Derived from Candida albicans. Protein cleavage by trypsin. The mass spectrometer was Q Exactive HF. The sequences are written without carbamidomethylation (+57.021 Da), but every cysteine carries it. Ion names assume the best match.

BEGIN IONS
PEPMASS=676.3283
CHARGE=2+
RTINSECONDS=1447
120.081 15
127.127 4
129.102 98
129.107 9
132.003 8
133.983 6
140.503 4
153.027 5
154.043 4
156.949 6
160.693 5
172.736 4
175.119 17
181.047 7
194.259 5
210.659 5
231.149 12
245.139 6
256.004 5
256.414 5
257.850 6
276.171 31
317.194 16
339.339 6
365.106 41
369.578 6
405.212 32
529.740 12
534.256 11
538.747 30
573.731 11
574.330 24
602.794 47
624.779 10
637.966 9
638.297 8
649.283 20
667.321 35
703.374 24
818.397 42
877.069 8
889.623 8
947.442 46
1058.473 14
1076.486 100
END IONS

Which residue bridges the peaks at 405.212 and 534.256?
The difference is 129.044, which corresponds to glutamate (E), residue mass 129.043.

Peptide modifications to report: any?
No, there is none to report.

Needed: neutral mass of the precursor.
M = (m/z − 1.00728) × 2 = 1350.642 Da.

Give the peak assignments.
120.08 -> immonium F; 175.12 -> y1; 276.17 -> b2; 317.19 -> y3; 405.21 -> b3; 529.74 -> y9-H2O++; 534.26 -> b4; 538.75 -> y9++; 574.33 -> y5; 602.79 -> y10++; 649.28 -> b5; 667.32 -> precursor-H2O++; 703.37 -> y6; 818.40 -> y7; 947.44 -> y8; 1058.47 -> y9-H2O; 1076.49 -> y9

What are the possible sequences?
1. FKEEDEKEAAR	0.99

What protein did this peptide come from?
Heat shock protein HSP70 (HSP70, P41797), residues 524 to 534.

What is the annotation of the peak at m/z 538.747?
mz=538.747; ion=y9++; description=the last 9 residues (EEDEKEAAR), charge 2+

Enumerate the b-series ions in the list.
b2, b3, b4 and b5.

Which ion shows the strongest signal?
m/z 1076.486: y9, the last 9 residues (EEDEKEAAR), charge 1+.